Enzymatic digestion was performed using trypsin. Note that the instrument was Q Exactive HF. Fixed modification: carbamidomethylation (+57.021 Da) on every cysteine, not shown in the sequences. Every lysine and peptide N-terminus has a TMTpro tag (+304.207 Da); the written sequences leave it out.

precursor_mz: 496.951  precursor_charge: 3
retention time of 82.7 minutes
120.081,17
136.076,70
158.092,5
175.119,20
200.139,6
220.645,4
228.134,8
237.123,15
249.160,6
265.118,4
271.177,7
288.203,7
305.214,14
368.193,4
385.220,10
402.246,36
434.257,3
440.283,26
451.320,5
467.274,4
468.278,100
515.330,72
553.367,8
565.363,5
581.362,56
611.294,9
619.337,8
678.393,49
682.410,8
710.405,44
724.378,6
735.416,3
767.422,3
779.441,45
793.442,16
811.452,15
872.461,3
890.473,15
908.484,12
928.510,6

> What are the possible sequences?
YLETYLNLR 0.99

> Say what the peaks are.
136.076 Y immonium; 158.092 y1-NH3; 175.119 y1; 200.139 internal LN-CO; 228.134 internal LN; 237.123 internal TY-CO; 265.118 internal TY; 271.177 y2-NH3; 288.203 y2; 305.214 tag ion; 385.220 y3-NH3; 402.246 y3; 440.283 a1; 468.278 b1; 515.330 y4; 553.367 a2; 581.362 b2; 678.393 y5; 682.410 a3; 710.405 b3; 779.441 y6; 793.442 b4-H2O; 811.452 b4; 890.473 y7-H2O; 908.484 y7

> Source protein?
Serum paraoxonase/arylesterase 2 (Pon2, Q6AXM8), residues 192 to 200.

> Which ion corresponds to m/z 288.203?
The peak at m/z 288.203 comes from y2, that is, the last 2 residues (LR), charge 1+.

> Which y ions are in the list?
y1, y2, y3, y4, y5, y6 and y7.

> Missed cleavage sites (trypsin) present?
None present.